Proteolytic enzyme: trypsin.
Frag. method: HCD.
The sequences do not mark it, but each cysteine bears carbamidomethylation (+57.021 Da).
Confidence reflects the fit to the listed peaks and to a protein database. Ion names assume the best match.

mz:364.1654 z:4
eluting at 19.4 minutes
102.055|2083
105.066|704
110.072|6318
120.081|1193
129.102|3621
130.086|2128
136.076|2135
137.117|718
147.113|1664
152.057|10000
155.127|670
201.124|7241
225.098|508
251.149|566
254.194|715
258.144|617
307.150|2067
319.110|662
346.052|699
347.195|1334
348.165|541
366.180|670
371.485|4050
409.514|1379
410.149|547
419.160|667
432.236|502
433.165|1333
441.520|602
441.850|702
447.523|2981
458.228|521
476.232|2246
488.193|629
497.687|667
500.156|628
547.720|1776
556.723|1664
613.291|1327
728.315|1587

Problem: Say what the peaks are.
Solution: E immonium 102.055; H immonium 110.072; y1-H2O+ 129.102; y1-NH3+ 130.086; y1+ 147.113; a2+ 201.124; int HS 225.098; int IH 251.149; y2-H2O+ 258.144; y5++ 307.150; y3+ 347.195; y9+++ 371.485; y11+++ 447.523; y4-H2O+ 458.228; y4+ 476.232; y8++ 488.193; int HSCN(deam) 500.156; y9-H2O++ 547.720; y9++ 556.723; y5+ 613.291; y6+ 728.315

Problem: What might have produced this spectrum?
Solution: IDIHSCN(deam)HEAEK
Probability correct: 99%
Close rivals: none

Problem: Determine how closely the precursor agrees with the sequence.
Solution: The calculated m/z is 364.1649, so the error is +1.5 ppm.

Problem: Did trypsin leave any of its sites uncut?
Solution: No, none.

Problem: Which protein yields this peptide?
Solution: Insulin-like growth factor 1 receptor (IGF1R, P08069), residues 801 to 812.

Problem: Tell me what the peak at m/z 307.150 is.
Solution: The identity of the m/z 307.150 peak is y5++: the last 5 residues (HEAEK), charge 2+.